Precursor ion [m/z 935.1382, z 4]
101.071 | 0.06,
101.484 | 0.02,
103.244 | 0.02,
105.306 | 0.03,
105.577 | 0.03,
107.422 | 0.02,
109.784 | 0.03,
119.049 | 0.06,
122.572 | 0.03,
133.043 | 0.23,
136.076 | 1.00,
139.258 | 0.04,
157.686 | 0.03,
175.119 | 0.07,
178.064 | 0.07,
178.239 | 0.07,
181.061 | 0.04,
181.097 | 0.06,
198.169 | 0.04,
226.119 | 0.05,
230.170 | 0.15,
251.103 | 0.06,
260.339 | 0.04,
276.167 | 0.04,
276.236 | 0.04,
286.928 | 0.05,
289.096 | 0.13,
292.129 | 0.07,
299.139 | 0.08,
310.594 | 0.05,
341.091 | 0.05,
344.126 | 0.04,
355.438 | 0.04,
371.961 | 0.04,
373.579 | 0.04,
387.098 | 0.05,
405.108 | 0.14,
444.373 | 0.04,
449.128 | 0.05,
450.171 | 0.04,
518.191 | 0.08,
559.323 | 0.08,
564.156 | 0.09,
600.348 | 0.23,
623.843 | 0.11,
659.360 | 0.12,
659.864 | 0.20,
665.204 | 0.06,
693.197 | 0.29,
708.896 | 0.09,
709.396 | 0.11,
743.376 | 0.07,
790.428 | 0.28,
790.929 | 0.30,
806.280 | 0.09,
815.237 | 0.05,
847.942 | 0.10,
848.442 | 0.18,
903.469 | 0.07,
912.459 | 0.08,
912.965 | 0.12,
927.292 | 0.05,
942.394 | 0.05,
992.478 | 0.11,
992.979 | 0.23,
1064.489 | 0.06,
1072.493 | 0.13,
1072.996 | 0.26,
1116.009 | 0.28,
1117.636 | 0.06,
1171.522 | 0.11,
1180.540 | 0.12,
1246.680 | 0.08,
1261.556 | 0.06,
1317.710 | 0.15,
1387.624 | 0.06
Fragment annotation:
- 175.119: y1
- 276.167: y2
- 600.348: y5
- 1117.636: y7
- 559.323: y7 2+
- 1246.680: y8
- 623.843: y8 2+
- 1317.710: y9
- 659.360: y9 2+
- 708.896: y10 2+
- 790.428: y11 2+
- 847.942: y12 2+
- 912.459: y13 2+
- 992.478: y14 2+
- 1072.493: y15 2+
- 1116.009: y16 2+
- 289.096: b2
- 449.128: b3
- 564.156: b4
- 693.197: b5
- 806.280: b6
- 1171.522: y17-NH3 2+
- 133.043: a1
- 665.204: a5
- 226.119: int PQ
- 251.103: int SY
- 292.129: int YQ
- 387.098: int C(+57.02)DE-H2O
- 405.108: int C(+57.02)DE
- 518.191: int C(+57.02)DEL
- 101.071: imm(Q)
- 136.076: imm(Y)
- 230.170: whole tag
- 709.396: y10 2+ isotope
- 790.929: y11 2+ isotope
- 848.442: y12 2+ isotope
- 912.965: y13 2+ isotope
- 992.979: y14 2+ isotope
- 1072.996: y15 2+ isotope
Interpretation: C(+57.02)QC(+57.02)DELC(+57.02)SYYQSC(+57.02)C(+57.02)EDYVAEC(+57.02)K(+229.16)PQVTR, 99%
Calculated mass: 3736.5234 Da
Precursor mass error: +0.1 ppm
Protein: SMB domain-containing protein (VTN, A0ABI8A335)
Organism: Felis catus

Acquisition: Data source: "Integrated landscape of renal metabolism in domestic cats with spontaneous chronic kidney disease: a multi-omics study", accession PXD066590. The sample under study is from Felis catus. Experimental condition: material: kidney medulla. Digested with trypsin. Acquisition was done on Orbitrap Fusion Lumos.